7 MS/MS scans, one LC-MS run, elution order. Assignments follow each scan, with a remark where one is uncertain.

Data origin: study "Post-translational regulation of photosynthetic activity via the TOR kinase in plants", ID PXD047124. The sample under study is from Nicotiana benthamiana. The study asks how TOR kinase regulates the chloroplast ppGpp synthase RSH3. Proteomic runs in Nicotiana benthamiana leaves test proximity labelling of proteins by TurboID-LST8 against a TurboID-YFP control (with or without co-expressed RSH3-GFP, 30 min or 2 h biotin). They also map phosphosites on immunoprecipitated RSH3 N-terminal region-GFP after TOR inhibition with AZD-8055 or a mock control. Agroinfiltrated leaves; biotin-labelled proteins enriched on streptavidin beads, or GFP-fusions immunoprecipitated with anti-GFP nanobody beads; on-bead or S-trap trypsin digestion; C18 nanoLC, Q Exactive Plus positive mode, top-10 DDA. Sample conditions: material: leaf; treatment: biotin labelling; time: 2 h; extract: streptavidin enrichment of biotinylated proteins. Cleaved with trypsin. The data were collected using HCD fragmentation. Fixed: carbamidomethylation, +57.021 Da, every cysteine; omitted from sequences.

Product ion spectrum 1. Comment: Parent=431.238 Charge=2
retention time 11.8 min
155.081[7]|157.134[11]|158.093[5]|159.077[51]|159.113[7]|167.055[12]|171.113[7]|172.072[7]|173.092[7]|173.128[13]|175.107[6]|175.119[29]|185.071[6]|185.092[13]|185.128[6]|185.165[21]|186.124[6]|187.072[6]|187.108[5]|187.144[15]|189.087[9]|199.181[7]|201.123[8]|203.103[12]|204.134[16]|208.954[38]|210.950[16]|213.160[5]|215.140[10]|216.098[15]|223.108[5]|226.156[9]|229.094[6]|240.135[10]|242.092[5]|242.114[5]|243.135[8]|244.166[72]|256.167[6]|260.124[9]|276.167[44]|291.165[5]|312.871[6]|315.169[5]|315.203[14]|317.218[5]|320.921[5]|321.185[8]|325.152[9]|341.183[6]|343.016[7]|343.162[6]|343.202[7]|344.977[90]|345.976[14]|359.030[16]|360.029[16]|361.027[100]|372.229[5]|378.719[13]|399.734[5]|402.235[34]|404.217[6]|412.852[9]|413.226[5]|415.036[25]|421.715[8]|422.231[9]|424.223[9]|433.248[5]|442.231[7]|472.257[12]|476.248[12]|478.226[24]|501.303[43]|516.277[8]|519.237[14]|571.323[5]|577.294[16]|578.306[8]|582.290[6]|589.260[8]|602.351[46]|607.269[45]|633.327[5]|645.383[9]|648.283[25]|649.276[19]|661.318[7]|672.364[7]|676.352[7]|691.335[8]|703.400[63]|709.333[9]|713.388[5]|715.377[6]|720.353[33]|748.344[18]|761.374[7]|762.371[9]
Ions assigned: y2 +PK at 244.166 | y3 +A at 315.203 | y4 +S at 402.235 | y5 +V at 501.303 | y6 +T at 602.351 | y7 +T at 703.400 | b2 +SA at 159.077 | b3 +T at 260.124 | y2-H2O at 226.156 | y7-H2O²⁺ at 343.202 | y8-H2O²⁺ at 378.719 | b3-H2O at 242.114 | b4-H2O at 343.162 | b5-H2O at 442.231 | p-H2O²⁺ at 422.231
Best hit: SATTVSAPK
Confidence: 99%
Alternative assignments: none in contention
Molecular formula: C36H64N10O14; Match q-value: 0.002; Termini: one end was not made by the enzyme

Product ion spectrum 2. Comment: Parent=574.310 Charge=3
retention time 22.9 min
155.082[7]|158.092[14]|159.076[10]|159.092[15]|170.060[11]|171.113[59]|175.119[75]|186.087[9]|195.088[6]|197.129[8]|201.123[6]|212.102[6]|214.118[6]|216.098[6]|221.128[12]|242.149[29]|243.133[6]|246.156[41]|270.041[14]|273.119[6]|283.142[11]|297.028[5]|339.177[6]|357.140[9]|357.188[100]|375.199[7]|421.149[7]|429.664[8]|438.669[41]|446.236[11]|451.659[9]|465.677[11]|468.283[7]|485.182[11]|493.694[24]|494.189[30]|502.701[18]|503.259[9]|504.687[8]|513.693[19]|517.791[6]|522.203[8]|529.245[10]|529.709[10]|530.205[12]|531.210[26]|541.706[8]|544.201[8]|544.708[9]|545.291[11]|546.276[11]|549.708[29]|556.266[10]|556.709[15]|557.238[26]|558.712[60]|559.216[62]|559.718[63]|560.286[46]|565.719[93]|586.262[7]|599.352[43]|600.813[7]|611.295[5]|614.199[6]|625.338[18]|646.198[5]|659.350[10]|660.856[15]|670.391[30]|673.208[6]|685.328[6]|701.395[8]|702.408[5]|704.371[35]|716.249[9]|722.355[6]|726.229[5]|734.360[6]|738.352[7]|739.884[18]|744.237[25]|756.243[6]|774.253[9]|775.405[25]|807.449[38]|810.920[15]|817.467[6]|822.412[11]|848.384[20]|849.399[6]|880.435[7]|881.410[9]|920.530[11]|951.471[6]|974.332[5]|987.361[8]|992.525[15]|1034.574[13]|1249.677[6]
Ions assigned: y1 +R at 175.119 | y5 at 599.352 | y6 +A at 670.391 | y7 +H at 807.449 | y8 +L at 920.530 | y9 +N at 1034.574 | y9²⁺ at 517.791 | y11 +SQ at 1249.677 | y11²⁺ at 625.338 | y12²⁺ +A at 660.856 | y13²⁺ +S at 704.371 | y14²⁺ +A at 739.884 | y15²⁺ +A at 775.405 | y16²⁺ +A at 810.920 | b2 +VA at 171.113 | b3 +A at 242.149 | y1-NH3 at 158.092 | y2-NH3 at 273.119 | b13-H2O²⁺ at 600.813 | internal AAA at 214.118
Best hit: VAAASASQNLHAPIVDR with an M+1 precursor
Confidence: 99%
Alternative assignments: none in contention
Molecular formula: C73H122N24O24; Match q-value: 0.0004

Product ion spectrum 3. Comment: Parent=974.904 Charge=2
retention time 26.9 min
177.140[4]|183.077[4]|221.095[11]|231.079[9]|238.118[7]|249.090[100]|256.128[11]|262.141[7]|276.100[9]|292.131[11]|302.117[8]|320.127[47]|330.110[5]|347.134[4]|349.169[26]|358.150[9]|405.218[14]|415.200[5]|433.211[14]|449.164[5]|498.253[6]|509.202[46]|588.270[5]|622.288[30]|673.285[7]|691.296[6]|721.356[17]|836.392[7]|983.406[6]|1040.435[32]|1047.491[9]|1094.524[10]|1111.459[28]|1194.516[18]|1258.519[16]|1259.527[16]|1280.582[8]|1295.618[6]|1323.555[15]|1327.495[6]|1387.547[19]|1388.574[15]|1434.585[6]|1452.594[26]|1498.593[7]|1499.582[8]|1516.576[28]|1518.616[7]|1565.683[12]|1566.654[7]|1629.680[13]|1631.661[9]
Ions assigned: y2 +DK at 262.141 | y3 +S at 349.169 | y4 +C at 509.202 | y5 +L at 622.288 | y6 +V at 721.356 | y7 +D at 836.392 | y11 at 1258.519 | y12 +E at 1387.547 | y13 +E at 1516.576 | y14 +I at 1629.680 | b2 +M[+15.9949]T at 249.090 | b3 +A at 320.127 | b4 +I at 433.211 | b6 +EE at 691.296 | b12 at 1327.495 | y13-H2O at 1498.593 | y13-NH3 at 1499.582 | b2-H2O at 231.079 | b3-CH4SO at 256.128 | b3-H2O at 302.117 | b4-H2O at 415.200 | b5-CH4SO at 498.253 | b6-H2O at 673.285 | a2 at 221.095 | a3 at 292.131 | a4 at 405.218 | y11 iso1 at 1259.527
Best hit: M[+15.9949]TAIEEMAGM[+31.9898]DVLCSDK
Confidence: 45%
Alternative assignments: M[+15.9949]TAIEEM[+31.9898]AGMDVLCSDK, probability 40%

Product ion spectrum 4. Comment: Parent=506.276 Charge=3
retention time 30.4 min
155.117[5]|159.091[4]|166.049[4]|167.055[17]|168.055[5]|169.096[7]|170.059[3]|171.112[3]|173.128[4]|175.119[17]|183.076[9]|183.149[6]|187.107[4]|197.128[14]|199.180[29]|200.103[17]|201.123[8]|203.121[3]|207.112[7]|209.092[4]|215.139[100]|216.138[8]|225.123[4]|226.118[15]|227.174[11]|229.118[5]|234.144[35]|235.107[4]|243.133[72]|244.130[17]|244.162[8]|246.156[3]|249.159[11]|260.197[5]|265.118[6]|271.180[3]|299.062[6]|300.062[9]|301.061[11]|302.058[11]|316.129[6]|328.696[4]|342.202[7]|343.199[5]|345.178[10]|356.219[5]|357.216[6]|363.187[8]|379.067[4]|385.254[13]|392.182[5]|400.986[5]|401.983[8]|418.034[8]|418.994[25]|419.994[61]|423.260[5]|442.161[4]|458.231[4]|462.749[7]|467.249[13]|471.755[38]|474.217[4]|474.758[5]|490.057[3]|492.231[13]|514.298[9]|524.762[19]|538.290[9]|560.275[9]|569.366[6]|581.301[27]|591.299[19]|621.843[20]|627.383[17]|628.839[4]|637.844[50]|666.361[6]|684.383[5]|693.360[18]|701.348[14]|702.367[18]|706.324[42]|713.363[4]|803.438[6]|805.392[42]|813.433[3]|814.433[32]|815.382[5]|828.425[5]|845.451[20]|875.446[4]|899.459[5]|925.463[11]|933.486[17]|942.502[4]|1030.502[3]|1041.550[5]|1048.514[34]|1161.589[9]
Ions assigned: y2 +SK at 234.144 | y3 +E at 363.187 | y4 +E at 492.231 | y5 +V at 591.299 | y6 +N[+0.9840] at 706.324 | y7 +V at 805.392 | y8 +K at 933.486 | y8²⁺ at 467.249 | y9 +D at 1048.514 | y9²⁺ at 524.762 | y10 +L at 1161.589 | y10²⁺ at 581.301 | y11²⁺ +L at 637.844 | y12²⁺ +E at 702.367 | b2 +LE at 243.133 | b3 +L at 356.219 | y3-H2O at 345.178 | y4-H2O at 474.217 | y9-H2O at 1030.502 | y11-H2O²⁺ at 628.839 | y12-H2O²⁺ at 693.360 | b2-H2O at 225.123 | a2 at 215.139 | internal LL-CO at 199.180 | internal LD-CO at 201.123 | internal LL at 227.174 | internal LD at 229.118 | internal DK at 244.130 | internal LLD at 342.202 | internal DKV at 343.199 | internal LDK at 357.216
Best hit: LELLDKVN[+0.9840]VEESK
Confidence: 99%
Alternative assignments: none in contention
Molecular formula: C66H113N15O25; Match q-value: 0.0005

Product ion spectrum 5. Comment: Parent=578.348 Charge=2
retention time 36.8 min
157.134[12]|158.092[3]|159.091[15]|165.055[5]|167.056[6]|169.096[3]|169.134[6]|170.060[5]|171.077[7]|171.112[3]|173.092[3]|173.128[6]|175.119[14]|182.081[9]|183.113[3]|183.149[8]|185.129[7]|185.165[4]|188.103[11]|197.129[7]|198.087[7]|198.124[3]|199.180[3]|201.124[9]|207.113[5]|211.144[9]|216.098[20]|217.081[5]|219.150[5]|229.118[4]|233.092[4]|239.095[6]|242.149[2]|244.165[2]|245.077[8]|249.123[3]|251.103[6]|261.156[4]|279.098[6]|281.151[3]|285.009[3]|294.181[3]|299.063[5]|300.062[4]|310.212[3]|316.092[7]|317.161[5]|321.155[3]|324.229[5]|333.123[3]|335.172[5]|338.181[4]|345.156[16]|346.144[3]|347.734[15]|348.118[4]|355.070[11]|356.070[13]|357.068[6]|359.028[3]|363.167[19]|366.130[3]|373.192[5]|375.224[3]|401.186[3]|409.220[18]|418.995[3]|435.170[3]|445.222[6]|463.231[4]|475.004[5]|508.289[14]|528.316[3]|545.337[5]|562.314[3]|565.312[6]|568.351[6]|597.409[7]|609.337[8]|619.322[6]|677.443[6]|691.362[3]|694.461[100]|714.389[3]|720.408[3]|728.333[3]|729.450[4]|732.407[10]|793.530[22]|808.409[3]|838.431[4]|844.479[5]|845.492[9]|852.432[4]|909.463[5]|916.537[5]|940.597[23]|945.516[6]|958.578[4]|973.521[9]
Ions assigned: y1 +R at 175.119 | y5 at 597.409 | y6 +P at 694.461 | y6²⁺ at 347.734 | y7 +V at 793.530 | y8 +F at 940.597 | b2 +NT at 216.098 | b3 +F at 363.167 | y1-NH3 at 158.092 | b2-H2O at 198.087 | b3-H2O at 345.156 | b3-NH3 at 346.144 | a2 at 188.103 | a3 at 335.172 | internal VPP at 294.181 | internal PVI at 310.212
Best hit: NTFVPPVILR
Confidence: 99%
Alternative assignments: none in contention
Molecular formula: C55H90N14O13; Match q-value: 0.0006; Termini: one end was not made by the enzyme

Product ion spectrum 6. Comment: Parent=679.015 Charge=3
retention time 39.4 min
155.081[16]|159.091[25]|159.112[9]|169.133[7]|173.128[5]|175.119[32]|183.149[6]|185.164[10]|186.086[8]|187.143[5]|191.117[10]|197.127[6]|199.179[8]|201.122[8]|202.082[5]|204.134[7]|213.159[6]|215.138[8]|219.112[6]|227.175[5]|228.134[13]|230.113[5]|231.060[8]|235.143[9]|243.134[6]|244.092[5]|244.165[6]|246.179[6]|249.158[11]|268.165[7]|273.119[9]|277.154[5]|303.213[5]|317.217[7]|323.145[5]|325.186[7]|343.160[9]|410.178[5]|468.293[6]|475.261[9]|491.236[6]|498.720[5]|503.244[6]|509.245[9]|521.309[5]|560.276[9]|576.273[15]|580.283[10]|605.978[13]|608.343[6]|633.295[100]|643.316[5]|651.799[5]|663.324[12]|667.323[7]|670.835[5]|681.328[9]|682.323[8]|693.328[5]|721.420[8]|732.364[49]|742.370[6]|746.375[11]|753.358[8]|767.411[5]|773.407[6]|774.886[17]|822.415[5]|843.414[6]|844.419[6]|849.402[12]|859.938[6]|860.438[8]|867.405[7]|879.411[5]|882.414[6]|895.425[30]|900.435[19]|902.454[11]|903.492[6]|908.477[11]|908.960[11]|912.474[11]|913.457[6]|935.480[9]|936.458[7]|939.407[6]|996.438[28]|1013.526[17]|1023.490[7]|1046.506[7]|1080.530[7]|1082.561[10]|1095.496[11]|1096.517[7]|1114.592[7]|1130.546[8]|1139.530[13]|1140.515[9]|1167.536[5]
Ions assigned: y2 +RK at 303.213 | y4 +GD at 475.261 | y6 +YD at 753.358 | y8 +GE at 939.407 | y9 +G at 996.438 | y9²⁺ at 498.720 | y10 +V at 1095.496 | y14²⁺ at 746.375 | y15²⁺ +G at 774.886 | y17²⁺ +GI at 859.938 | y18²⁺ +P at 908.477 | y18³⁺ at 605.978 | b2 +FA at 219.112 | y16-H2O²⁺ at 822.415 | y19-NH3²⁺ at 935.480 | a2 at 191.117 | y17²⁺ iso1 at 860.438
Best hit: FAPGIGPVSLVGGEYDGDRK with an M+1 precursor
Confidence: 90%
Alternative assignments: none in contention
Molecular formula: C91H140N24O29; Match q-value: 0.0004

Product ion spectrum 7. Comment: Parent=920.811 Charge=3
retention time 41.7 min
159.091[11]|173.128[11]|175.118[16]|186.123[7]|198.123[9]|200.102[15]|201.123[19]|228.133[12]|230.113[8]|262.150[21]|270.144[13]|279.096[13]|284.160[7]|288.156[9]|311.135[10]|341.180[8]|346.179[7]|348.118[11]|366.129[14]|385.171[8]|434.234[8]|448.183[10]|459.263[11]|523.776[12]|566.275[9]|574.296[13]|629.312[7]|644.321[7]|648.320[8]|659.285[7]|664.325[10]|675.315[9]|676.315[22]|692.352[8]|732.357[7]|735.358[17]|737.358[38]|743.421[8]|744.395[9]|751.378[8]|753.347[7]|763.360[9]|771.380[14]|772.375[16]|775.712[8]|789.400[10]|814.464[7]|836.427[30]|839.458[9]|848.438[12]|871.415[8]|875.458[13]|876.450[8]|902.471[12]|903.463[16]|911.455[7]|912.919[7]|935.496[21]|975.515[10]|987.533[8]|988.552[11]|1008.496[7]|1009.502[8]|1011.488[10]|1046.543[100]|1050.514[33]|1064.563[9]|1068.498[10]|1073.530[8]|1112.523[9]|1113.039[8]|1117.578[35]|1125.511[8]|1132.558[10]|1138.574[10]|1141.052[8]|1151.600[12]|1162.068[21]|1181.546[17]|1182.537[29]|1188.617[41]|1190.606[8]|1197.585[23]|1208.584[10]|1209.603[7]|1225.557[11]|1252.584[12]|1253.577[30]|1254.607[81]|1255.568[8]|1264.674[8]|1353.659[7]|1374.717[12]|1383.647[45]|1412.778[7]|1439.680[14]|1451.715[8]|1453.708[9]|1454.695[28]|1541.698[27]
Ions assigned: y1 +R at 175.118 | y2 +S at 262.150 | y6 at 664.325 | y7 +A at 735.358 | y8 +I at 848.438 | y10 +PT at 1046.543 | y10²⁺ at 523.776 | y11 +A at 1117.578 | y12 +A at 1188.617 | y14 +SV at 1374.717 | y15²⁺ +L at 744.395 | b10 at 1073.530 | b14²⁺ at 737.358 | internal APT at 270.144 | internal SSL at 288.156 | internal AAPT at 341.180 | immonium W at 159.091
Best hit: GTGKW[+15.9949]TVQQAAELSVAAPTIASSLDSR
Confidence: 35%
Alternative assignments: none in contention